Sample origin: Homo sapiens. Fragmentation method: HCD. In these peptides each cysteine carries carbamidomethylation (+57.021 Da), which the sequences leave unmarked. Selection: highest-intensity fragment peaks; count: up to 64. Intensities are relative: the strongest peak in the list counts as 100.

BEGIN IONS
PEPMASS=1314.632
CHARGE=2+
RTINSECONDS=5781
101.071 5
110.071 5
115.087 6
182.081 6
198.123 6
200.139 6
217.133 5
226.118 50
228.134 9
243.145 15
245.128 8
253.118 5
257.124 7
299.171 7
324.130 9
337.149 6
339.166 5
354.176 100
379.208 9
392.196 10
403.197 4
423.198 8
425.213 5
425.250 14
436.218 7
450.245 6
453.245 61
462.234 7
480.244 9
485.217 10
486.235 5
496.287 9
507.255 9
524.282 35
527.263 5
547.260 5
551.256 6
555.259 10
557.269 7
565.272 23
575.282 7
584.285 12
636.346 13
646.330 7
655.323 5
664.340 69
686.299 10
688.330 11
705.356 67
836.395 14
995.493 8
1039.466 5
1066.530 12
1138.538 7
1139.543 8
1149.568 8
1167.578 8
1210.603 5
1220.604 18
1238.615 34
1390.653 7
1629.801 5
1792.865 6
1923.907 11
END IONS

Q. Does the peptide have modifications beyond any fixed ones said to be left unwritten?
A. No modification to report.

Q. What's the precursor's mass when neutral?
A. Neutral mass: 2627.249 Da; formula: (m/z − 1.00728) × 2.

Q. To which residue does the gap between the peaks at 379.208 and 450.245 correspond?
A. Taking the difference yields 71.037, in agreement with alanine (A), residue mass 71.037.

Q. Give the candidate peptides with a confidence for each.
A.
#1 IQHADVPSFATAPFFYMPQQVAY | confident, 99%

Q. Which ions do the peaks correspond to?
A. 101.071 -> Q immonium | 110.071 -> H immonium | 182.081 -> y1 | 198.123 -> internal PQ-CO | 200.139 -> internal QV-CO | 217.133 -> internal PF-CO | 226.118 -> internal PQ | 228.134 -> internal QV | 245.128 -> internal PF | 253.118 -> y2 | 257.124 -> internal QQ | 299.171 -> internal QVA | 324.130 -> internal HAD | 354.176 -> internal PQQ | 379.208 -> b3 | 392.196 -> internal PFF | 403.197 -> internal PSFA | 423.198 -> internal HADV | 450.245 -> b4 | 453.245 -> internal PQQV | 462.234 -> y4-H2O | 480.244 -> y4 | 485.217 -> internal MPQQ | 524.282 -> internal PQQVA | 547.260 -> b5-H2O | 555.259 -> internal PFFY | 565.272 -> b5 | 575.282 -> b11-H2O²⁺ | 636.346 -> a6 | 646.330 -> b6-H2O | 664.340 -> b6 | 686.299 -> internal PFFYM | 688.330 -> y6-NH3 | 705.356 -> y6 | 836.395 -> y7 | 995.493 -> b9 | 1066.530 -> b10 | 1149.568 -> b11-H2O | 1167.578 -> b11 | 1220.604 -> b12-H2O | 1238.615 -> b12 | 1390.653 -> y11 | 1629.801 -> b15 | 1792.865 -> b16 | 1923.907 -> b17

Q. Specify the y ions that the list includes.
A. y1, y2, y4, y6, y7 and y11.

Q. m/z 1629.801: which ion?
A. The annotation at m/z 1629.801 is b15, which stands for the first 15 residues (IQHADVPSFATAPFF), charge 1+.

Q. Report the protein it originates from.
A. Tubulin--tyrosine ligase-like protein 12 (TTLL12, Q14166), residues 201 to 223.